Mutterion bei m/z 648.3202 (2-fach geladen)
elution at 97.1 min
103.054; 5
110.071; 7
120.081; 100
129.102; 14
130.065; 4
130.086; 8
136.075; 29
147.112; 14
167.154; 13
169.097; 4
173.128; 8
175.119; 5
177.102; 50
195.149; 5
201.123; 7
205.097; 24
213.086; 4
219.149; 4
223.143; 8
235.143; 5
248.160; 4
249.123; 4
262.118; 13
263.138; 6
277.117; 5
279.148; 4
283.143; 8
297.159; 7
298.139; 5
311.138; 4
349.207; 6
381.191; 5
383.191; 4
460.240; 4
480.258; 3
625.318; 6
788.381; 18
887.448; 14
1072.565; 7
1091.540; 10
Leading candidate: GFGFVYFETTK - 0.99
Calculated monoisotopic mass: 1294.6234 Da | Share of listed intensity explained: 76% | Backbone bonds with an ion: 8 of 10 | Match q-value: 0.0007 | Protein: Bm2855, isoform a (Bm2855, A0A0J9XKN9) | Observed mass: 1294.626 Da | Stretches of unproven order: G1-F2, F7-E8
Labelled peaks: 120.08 -> immonium F, 129.10 -> y1-H2O, 130.09 -> y1-NH3, 136.08 -> immonium Y, 147.11 -> y1, 177.10 -> a2, 205.10 -> b2, 235.14 -> int VY-CO, 248.16 -> y2, 249.12 -> int FE-CO, 262.12 -> b3, 263.14 -> int VY, 277.12 -> int FE, 283.14 -> int YF-CO, 311.14 -> int YF, 349.21 -> y3, 460.24 -> y4-H2O, 625.32 -> y5, 788.38 -> y6, 887.45 -> y7, 1091.54 -> y9

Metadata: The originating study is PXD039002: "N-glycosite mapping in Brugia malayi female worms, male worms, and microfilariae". The sample comes from Brugia malayi. Recorded for this sample: material: microfilariae; time: microfilariae; treatment: PNGase F deglycosylation in 18O water; extract: total tryptic peptides (no enrichment). Digest: trypsin. Instrument = Q Exactive; fragmentation = HCD.